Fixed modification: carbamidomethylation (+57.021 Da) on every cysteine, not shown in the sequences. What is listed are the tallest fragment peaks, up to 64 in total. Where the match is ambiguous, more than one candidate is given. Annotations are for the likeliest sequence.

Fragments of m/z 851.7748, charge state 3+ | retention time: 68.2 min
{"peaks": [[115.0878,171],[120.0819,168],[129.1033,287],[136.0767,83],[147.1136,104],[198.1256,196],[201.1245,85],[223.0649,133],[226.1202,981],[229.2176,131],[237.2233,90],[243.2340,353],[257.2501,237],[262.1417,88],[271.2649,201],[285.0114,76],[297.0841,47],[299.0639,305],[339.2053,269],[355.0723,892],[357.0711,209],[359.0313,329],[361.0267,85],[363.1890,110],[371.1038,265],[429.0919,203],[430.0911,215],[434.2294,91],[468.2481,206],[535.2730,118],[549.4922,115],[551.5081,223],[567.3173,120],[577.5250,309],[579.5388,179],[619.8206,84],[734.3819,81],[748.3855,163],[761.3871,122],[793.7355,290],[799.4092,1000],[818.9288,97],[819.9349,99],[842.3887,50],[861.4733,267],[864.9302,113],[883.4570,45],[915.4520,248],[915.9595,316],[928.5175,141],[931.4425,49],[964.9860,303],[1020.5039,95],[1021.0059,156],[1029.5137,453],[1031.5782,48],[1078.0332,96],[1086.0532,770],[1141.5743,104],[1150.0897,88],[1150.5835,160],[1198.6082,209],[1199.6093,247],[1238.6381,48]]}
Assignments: 147.1136 = y1 +K | 262.1417 = y2 +D | 864.9302 = y16^2 | 915.4520 = y17^2 +T | 964.9860 = y18^2 +V | 1029.5137 = y19^2 +E | 1086.0532 = y20^2 +I | 1150.0897 = y21^2 +Q | 1198.6082 = y22^2 +P | 799.4092 = y22^3 | 1199.6093 = b11 | 1150.5835 = y11-NH3 | 1020.5039 = y19-H2O^2 | 1021.0059 = y19-NH3^2 | 1141.5743 = y21-NH3^2 | 129.1033 = a2 | 120.0819 = imm(F) | 915.9595 = y17^2 M+1
Best match: GVPQIEVTFDIDANGIVHVSAKDK picked at isotope +1, 75%; GVPQ[+0.9840]IEVTFDIDANGIVHVSAKDK, 10%
The 1 Da shift has two readings: isotope or deamidation.
From protein: Stress-70 protein, mitochondrial (HSPA9, P38646); Position in protein: 514-537; Measured neutral mass: 2552.303 Da (M+1 peak)

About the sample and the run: The origin of the sample is Homo sapiens. Proteolysis was carried out with trypsin. The method of fragmentation was HCD.